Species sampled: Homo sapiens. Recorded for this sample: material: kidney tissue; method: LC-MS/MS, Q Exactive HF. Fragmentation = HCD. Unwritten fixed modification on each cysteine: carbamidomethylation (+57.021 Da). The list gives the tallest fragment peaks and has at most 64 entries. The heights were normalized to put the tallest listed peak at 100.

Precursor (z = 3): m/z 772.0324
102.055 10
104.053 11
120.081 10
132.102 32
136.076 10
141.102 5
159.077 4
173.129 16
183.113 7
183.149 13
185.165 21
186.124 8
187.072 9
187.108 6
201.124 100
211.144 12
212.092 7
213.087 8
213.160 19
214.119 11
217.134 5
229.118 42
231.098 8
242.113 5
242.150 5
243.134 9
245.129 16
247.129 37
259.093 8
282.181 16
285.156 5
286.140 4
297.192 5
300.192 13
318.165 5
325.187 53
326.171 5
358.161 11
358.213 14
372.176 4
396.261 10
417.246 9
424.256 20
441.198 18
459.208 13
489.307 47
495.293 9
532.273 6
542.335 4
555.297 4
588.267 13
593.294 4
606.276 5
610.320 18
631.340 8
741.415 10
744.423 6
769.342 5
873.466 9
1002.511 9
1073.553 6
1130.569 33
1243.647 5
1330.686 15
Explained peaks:
ion	m/z
y1+ +L	132.102
y2+ +D	247.129
y3+ +A	318.165
y7+	741.415
b2+ +DI	229.118
b3+ +E	358.161
b4+ +T	459.208
b5+ +F	606.276
b6+ +Y	769.342
b4-H2O+	441.198
b5-H2O+	588.267
a2+	201.124
internal NVA	285.156
internal VAD	286.140
internal PLN	325.187
internal IEE	372.176
internal PLNV	424.256
internal PLNVA	495.293
internal PLNVAD	610.320
immonium E	102.055
immonium M	104.053
immonium F	120.081
immonium Y	136.076
Likeliest peptide: DIETFYNTSIEEMPLNVADL, 99%
Calculated monoisotopic mass: 2313.0722 Da; Matched intensity: 51%; Bonds covered: 9 of 19; Neutral mass: 2313.075 Da; Residues whose order the peaks leave open: D1-I2, N7-M13, P14-V17